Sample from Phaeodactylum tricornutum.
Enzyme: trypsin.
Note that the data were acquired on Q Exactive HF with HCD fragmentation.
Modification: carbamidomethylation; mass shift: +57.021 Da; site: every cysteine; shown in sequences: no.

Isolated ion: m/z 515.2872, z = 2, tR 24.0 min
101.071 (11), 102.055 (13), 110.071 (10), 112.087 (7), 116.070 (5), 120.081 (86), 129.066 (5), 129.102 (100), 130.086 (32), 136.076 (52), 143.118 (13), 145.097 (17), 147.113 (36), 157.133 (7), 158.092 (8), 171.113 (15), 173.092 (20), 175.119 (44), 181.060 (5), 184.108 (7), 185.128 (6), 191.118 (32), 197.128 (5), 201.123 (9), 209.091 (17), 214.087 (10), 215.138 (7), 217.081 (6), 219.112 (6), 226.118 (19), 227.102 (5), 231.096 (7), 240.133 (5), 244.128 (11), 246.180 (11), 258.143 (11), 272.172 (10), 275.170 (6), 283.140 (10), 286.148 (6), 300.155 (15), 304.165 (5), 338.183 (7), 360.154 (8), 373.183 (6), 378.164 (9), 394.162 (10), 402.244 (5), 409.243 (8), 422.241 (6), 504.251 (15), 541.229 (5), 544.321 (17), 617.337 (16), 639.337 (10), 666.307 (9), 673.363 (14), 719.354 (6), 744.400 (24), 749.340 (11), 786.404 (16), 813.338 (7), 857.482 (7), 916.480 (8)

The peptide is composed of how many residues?
A total of 10 residues.

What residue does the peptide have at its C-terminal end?
The residue is arginine (R).

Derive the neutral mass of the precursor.
With 1.00728 as the proton mass, (m/z − 1.00728) × 2 = 1028.560 Da.

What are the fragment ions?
[(101.071, "imm. Q"), (102.055, "imm. E"), (112.087, "imm. R-NH3"), (143.118, "a2"), (158.092, "y1-NH3"), (171.113, "b2"), (175.119, "y1"), (286.148, "y2-NH3"), (300.155, "b3"), (373.183, "y3-NH3"), (504.251, "y5"), (617.337, "y6"), (916.480, "y9")]

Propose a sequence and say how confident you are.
{"IGEIIGGSQR": 0.95}

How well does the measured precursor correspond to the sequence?
The expected m/z is 515.2880, making the error -1.6 ppm.

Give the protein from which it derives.
Aminoacyl-tRNA synthetase class II (D/K/N) domain-containing protein (PTTT1_LOCUS1635, A0A8J9SUG6), residues 81 to 90.